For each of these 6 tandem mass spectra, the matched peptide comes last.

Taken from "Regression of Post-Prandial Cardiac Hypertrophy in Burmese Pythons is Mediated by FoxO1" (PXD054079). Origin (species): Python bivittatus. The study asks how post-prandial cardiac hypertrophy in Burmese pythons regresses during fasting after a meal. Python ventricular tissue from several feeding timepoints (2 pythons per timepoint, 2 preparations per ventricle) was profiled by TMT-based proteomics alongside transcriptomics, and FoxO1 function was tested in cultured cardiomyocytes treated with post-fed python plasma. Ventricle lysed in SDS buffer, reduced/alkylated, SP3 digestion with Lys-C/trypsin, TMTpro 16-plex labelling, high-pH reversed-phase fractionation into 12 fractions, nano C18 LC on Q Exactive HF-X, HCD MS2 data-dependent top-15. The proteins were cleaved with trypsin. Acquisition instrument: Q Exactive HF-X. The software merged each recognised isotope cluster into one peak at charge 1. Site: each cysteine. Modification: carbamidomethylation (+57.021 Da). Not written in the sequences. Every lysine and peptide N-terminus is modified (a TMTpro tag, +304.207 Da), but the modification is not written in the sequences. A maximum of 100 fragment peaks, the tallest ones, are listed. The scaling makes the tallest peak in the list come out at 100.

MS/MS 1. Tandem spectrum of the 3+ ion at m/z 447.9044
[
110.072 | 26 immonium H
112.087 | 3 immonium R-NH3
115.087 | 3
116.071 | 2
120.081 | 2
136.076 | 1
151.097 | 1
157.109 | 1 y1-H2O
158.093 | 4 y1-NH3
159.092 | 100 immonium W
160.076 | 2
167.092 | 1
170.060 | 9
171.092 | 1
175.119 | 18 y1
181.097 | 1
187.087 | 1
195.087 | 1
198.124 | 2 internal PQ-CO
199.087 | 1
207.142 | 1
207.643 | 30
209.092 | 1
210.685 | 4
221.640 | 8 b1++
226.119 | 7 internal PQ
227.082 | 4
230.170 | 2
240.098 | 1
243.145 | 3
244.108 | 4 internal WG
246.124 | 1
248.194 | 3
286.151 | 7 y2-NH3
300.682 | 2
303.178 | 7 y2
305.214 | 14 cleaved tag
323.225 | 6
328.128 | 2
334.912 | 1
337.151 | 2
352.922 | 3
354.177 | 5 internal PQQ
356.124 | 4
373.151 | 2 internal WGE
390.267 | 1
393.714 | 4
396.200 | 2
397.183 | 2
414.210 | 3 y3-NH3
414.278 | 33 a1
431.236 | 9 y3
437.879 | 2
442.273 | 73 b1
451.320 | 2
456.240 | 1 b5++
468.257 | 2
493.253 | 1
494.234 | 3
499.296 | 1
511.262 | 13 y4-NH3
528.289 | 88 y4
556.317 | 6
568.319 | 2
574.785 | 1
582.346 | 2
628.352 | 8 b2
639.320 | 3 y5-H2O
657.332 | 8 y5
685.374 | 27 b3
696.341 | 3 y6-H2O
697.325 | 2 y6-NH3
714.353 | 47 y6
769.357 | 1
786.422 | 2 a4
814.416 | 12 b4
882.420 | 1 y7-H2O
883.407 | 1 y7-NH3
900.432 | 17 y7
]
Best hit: HWGEPQQR
Posterior probability: 98%

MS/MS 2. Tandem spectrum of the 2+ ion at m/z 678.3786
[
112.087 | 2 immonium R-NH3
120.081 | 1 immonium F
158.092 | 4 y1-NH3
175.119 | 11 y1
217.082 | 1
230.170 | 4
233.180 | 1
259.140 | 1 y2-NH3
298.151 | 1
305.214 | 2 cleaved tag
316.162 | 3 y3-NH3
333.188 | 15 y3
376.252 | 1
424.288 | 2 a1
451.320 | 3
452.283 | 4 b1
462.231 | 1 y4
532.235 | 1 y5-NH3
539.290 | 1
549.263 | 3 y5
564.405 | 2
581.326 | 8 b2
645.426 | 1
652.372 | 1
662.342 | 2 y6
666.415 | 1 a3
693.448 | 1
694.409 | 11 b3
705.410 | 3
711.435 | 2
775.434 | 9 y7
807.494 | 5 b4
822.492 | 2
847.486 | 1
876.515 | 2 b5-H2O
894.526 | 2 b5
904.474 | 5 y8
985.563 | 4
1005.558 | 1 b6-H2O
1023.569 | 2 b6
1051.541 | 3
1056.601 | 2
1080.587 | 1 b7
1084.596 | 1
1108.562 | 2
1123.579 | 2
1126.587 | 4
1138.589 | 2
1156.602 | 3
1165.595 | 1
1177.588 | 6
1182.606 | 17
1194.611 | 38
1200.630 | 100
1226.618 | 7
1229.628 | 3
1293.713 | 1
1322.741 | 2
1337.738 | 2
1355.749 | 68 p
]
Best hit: FEIISEGTR
Posterior probability: 99%

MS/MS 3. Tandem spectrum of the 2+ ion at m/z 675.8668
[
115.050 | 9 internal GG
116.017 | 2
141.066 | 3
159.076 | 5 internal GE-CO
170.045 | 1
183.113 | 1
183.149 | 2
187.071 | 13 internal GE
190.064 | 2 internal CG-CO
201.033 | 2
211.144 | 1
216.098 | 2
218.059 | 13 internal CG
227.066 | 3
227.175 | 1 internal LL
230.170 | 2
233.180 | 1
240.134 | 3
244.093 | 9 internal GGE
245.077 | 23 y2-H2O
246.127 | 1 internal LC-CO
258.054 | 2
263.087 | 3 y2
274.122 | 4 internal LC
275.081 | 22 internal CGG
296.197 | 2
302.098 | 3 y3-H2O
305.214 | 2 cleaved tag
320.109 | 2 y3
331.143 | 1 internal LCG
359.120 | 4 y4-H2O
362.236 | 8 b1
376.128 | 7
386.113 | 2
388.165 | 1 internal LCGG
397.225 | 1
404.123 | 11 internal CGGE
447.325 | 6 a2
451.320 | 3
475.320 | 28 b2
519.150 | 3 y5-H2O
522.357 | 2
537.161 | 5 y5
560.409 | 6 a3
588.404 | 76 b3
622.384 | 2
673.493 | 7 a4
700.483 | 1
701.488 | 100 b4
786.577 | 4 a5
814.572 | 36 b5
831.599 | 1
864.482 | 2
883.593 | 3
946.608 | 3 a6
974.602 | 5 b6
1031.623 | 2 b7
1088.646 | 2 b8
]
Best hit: GLLLLCGGED
Posterior probability: 95%

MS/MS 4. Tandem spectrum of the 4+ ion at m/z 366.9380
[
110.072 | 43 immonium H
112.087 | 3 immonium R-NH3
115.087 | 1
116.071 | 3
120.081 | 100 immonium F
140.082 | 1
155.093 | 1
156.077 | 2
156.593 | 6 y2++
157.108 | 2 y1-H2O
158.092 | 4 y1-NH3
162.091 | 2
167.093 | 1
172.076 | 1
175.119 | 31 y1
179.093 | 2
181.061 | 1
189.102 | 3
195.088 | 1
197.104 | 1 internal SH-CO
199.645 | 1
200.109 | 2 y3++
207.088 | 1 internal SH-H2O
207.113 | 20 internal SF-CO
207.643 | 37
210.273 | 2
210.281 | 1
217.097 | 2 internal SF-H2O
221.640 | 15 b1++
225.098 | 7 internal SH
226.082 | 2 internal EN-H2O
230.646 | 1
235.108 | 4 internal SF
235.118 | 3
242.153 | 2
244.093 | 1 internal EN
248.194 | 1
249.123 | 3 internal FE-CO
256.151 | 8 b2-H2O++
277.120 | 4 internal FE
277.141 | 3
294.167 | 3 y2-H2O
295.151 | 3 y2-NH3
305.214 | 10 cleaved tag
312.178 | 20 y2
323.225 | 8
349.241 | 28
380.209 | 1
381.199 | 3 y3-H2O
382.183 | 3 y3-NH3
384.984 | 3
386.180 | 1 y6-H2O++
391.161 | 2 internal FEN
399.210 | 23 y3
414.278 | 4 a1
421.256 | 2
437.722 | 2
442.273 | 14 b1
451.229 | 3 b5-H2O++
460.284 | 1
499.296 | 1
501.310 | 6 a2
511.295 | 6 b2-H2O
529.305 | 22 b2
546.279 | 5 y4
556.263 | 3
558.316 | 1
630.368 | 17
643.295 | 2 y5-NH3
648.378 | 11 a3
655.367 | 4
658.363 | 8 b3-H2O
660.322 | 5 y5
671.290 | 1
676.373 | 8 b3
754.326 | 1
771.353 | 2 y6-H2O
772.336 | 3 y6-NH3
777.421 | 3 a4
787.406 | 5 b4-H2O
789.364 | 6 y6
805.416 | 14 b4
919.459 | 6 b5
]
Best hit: HSFENFSHR
Posterior probability: 98%

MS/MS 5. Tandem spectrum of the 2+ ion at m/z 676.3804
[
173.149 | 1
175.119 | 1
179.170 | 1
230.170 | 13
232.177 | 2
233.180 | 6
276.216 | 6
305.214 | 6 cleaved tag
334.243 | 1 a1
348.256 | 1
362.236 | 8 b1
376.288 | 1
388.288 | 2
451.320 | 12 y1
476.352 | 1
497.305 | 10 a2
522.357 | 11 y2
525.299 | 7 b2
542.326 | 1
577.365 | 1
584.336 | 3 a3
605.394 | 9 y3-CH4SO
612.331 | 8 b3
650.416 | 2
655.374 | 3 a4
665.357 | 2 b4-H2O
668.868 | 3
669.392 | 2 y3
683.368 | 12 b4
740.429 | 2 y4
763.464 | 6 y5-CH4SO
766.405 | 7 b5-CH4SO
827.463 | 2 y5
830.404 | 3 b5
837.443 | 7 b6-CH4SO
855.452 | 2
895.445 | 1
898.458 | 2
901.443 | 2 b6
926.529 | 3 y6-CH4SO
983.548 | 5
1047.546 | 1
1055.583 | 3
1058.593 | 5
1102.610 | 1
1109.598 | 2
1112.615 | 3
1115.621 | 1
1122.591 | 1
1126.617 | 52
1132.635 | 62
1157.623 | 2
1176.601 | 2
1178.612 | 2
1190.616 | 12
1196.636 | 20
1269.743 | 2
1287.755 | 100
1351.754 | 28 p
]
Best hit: GYSAM[Oxidation]AK
Posterior probability: 95%

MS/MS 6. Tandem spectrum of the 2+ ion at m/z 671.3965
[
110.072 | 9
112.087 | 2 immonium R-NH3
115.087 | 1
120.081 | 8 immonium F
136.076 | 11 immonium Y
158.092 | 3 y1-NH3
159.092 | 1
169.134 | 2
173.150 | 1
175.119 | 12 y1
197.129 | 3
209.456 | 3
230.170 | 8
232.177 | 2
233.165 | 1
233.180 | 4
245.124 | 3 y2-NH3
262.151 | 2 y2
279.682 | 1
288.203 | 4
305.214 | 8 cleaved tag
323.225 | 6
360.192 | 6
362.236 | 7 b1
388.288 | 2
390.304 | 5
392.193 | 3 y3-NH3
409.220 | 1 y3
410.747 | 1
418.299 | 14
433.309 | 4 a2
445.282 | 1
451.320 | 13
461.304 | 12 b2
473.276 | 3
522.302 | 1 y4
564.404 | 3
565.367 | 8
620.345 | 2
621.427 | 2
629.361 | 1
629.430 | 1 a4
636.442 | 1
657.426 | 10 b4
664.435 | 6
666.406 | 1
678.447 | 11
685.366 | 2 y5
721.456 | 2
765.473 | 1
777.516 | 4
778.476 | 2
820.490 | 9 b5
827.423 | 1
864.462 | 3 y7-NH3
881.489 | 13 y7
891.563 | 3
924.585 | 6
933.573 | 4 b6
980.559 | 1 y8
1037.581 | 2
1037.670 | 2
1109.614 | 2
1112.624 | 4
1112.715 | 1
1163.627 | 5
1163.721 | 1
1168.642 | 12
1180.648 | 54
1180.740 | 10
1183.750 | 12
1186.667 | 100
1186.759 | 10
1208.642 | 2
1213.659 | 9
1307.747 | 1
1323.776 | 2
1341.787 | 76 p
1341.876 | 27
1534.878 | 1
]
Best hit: GVPVYLFSR
Posterior probability: 98%